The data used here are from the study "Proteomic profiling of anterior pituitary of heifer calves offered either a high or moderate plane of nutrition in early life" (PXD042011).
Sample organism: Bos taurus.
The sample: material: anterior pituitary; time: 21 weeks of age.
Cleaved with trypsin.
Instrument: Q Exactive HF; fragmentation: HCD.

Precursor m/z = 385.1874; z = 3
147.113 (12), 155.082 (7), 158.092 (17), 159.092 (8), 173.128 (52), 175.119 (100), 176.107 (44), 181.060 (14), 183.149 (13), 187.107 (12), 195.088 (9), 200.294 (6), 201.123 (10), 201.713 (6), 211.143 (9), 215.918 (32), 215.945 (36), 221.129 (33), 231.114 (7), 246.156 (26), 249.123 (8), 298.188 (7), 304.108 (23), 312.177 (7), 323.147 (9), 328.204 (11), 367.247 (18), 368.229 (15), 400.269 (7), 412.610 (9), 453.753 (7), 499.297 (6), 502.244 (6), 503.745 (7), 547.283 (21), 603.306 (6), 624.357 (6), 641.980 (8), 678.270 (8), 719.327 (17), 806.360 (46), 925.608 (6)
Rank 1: FTVSGDERDK (99%)
Mods: none
Monoisotopic mass: 1152.5411 Da
Precursor error: -0.6 ppm
Bonds covered: 6 of 9
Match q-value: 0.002
Protein's organism: Bos taurus
Peak identities: 147.11 -> y1, 547.28 -> y4, 719.33 -> y6, 806.36 -> y7, 503.75 -> y9(2+), 249.12 -> b2, 323.15 -> y5-NH3(2+), 231.11 -> b2-H2O, 221.13 -> a2